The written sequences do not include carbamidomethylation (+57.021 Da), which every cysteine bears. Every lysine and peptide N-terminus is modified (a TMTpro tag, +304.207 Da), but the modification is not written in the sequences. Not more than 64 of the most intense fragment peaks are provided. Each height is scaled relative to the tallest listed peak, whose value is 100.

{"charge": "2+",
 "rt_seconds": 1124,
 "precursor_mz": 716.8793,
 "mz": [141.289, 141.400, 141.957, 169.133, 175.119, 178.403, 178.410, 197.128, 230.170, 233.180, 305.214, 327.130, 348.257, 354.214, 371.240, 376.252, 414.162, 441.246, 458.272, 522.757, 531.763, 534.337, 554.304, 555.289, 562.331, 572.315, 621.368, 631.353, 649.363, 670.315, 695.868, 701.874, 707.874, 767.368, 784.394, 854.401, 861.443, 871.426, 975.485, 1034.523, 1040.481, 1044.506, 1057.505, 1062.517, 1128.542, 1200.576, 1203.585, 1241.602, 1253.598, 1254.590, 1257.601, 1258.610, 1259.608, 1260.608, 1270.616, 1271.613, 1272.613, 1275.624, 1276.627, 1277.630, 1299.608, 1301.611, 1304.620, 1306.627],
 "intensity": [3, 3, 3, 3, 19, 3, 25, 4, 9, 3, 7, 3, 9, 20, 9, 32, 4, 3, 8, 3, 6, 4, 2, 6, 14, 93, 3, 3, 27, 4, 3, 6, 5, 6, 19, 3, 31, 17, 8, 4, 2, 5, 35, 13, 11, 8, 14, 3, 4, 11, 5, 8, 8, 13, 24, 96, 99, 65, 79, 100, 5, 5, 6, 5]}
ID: AWSPDNSPVR
Conf.: 0.99
PTMs: only the fixed ones
Monoisotopic mass: 1431.7431 Da
Explained intensity: 40%
Backbone bonds with an ion: 7 of 9
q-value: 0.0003
Precursor neutral mass: 1431.744 Da
Cleavage: one end was not made by the enzyme
Marked peaks:
mz,ion
572.315,y5
1057.505,y9
376.252,b1
861.443,b5
649.363,b3
354.214,y3-NH3
175.119,y1
784.394,y7
871.426,y8
562.331,b2
1062.517,b7
348.257,a1
371.240,y3
458.272,y4
975.485,b6
305.214,whole tag
767.368,y7-NH3
555.289,y5-NH3
707.874,precursor-H2O^2
1044.506,b7-H2O
534.337,a2
1034.523,a7
670.315,y6-NH3
414.162,int(SPDN)
1241.602,b9-NH3
631.353,b3-H2O
441.246,y4-NH3
621.368,a3
327.130,int(PDN)
854.401,y8-NH3
1040.481,y9-NH3
554.304,y5-H2O

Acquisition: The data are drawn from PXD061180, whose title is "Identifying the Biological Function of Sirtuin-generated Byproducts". Sample source (organism): Homo sapiens. The sample: strain: HCT116; material: cell lysate; extract: soluble fraction after 48-58 °C heat gradient; multiplexed treatments: water control, O-acetyl-ADP-ribose, ADP-ribose, nicotinamide, NAD, AMP (1 mM each). Proteins were proteolysed with trypsin. Mass spectrometer: Orbitrap Fusion Lumos. Fragmentation method: HCD.